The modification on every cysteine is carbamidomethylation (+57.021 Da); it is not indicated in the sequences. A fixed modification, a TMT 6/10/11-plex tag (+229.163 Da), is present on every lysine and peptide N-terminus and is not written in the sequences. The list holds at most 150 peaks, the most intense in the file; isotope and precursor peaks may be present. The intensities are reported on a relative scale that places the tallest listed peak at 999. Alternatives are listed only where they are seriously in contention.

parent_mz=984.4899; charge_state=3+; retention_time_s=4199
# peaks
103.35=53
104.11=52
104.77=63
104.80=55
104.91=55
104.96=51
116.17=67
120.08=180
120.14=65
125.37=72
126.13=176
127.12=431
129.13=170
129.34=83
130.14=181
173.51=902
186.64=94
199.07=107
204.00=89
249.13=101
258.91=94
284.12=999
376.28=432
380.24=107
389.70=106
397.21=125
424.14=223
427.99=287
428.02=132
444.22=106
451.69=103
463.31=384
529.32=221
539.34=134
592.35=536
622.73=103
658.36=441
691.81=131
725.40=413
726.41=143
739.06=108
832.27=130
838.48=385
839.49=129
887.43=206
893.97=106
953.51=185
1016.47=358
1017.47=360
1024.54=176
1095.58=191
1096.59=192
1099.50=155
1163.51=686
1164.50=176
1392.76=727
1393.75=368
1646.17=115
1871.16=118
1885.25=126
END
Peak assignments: 284.12: internal PAD, 1392.76: y11, 1163.51: b8, 592.35: y3, 658.36: b4, 376.28: y1, 127.12: tag reporter, 838.48: y5, 463.31: y2, 1017.47: b7 M+1, 1016.47: b7, 529.32: b3, 887.43: b6, 1096.59: y8 M+1, 1095.58: y8, 953.51: y6, 130.14: tag reporter, 120.08: immonium F, 126.13: tag reporter, 1024.54: y7, 129.13: tag reporter, 1099.50: b8-CH4SO, 839.49: y5 M+1, 397.21: internal PADL
Ranking:
#1 AEVENDEM(+15.99)PADLPSLAADFVESK, 99%
Elemental formula: C122[13C]8H205N27[15N]2O46S; Calculated mass: 2950.4523 Da; Precursor error: -1.5 ppm; Matched intensity: 61%; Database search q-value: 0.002; Taxon: Homo sapiens

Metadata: Sample origin: Homo sapiens. Digestion of the proteins employed trypsin. Acquisition: HCD on LTQ Orbitrap.